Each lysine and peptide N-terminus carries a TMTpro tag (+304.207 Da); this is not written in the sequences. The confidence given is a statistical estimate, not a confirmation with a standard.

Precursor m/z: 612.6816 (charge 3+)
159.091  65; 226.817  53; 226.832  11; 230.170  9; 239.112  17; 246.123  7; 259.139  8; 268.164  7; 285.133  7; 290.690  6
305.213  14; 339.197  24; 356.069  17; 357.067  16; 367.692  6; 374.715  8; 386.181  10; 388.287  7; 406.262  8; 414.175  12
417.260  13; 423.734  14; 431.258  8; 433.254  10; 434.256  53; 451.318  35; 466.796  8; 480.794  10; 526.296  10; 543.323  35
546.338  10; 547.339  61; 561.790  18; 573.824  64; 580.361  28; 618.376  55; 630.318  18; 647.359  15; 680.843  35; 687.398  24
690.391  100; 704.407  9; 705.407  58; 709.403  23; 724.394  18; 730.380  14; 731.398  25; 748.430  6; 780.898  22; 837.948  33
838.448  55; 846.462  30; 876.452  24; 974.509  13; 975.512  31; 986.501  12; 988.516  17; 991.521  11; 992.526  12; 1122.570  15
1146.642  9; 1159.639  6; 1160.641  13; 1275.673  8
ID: TRDALVADFPGLTR, firm
Mods: only the fixed ones
Calculated monoisotopic mass: 1835.0226 Da
Error: +0.2 ppm
Share of listed intensity explained: 31%
Cleavages seen: 8 of 13
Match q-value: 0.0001
Observed mass: 1835.023 Da
Ions assigned:
- y2-NH3, 259.139
- internal PGL, 268.164
- whole tag, 305.213
- b3^2, 339.197
- b4^2, 374.715
- b1, 406.262
- b5^2, 431.258
- b6^2, 480.794
- y5-NH3, 526.296
- y5, 543.323
- b8^2, 573.824
- b9^2, 647.359
- y6, 690.391
- b11^2, 724.394
- b4-NH3, 731.398
- b4, 748.430
- y8, 876.452
- y9, 975.512
- b8, 1146.642
- y11, 1159.639
Probably co-isolated: ELASWTVTHFEHEEK (4+, m/z 613.58): y1 451.318, b2 547.339, y2 580.361, b3 618.376, b4 705.407, y3 709.403, y4 846.462, y6 1122.570

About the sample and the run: The digesting enzyme was trypsin. Note that the instrument was Orbitrap Fusion Lumos.